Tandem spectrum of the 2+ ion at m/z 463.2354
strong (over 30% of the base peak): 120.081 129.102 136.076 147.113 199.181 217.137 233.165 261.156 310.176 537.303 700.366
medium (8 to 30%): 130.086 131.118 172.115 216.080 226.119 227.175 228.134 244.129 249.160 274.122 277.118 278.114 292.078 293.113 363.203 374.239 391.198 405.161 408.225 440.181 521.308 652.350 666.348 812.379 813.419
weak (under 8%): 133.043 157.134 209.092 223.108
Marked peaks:
147.11,y1 +K
261.16,y2 +N
408.23,y3 +F
521.31,y4 +I
652.35,y5 +M
812.38,y6 +C[Carbamidomethyl]
274.12,b2 +IC[Carbamidomethyl]
405.16,b3 +M
129.10,y1-H2O
130.09,y1-NH3
244.13,y2-NH3
391.20,y3-NH3
120.08,imm(F)
133.04,imm(C(cam))
Rank 1: IC[Carbamidomethyl]MIFNK, probability 99%
Modified residues: carbamidomethylation on C2
Chemical formula: C41H68N10O10S2
Precursor error: +0.1 ppm
Matched intensity: 42%
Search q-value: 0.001
Measured neutral mass: 924.456 Da
Order taken from the database: none

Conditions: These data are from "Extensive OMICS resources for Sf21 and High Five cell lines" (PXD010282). The study's record names Spodoptera frugiperda and Trichoplusia ni. Recorded for this sample: strain: Sf21; material: cells; extract: tryptic peptides, high pH reversed-phase prefractionated; method: MaxQuant Andromeda peak list, HCD FTMS. The peptides result from digestion with trypsin. Note that fragments of known charge are reported as if singly charged.